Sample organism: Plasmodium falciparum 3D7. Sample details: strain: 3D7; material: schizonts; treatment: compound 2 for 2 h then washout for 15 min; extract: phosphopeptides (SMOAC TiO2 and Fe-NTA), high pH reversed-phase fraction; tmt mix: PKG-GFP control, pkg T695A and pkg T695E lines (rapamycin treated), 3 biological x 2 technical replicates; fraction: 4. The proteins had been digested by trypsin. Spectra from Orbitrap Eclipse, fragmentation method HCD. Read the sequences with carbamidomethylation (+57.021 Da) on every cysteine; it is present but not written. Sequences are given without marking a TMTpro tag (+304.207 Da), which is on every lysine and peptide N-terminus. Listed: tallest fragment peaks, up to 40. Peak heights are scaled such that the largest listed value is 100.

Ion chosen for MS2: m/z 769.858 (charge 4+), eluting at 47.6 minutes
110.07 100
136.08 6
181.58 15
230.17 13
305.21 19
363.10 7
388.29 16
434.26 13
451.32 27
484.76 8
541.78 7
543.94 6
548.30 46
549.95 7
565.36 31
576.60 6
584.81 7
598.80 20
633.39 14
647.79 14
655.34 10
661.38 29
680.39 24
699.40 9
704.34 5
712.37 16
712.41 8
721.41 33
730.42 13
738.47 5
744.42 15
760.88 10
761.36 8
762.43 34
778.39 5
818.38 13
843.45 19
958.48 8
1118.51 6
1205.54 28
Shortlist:
#1 ENITHS[+79.9663]NNINNHVSCDYDNK: 0.95
Modifications: phosphorylation on S6; Cleavages seen: 15 of 19; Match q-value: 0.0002; Measured neutral mass: 3075.403 Da
Peak annotations:
imm(H) 110.07
imm(Y) 136.08
whole tag 305.21
SCD internal 363.10
b1 434.26
y1 451.32
b6-H3PO4++ 484.76
b7-H3PO4++ 541.78
b2 548.30
y2 565.36
b8-H3PO4++ 598.80
a3 633.39
b8++ 647.79
b9-H3PO4++ 655.34
b3 661.38
y3 680.39
b9++ 704.34
b10-H3PO4++ 712.37
b4-H2O 744.42
b10++ 761.36
b4 762.43
b11++ 818.38
y4 843.45
y5 958.48
y6 1118.51
y7 1205.54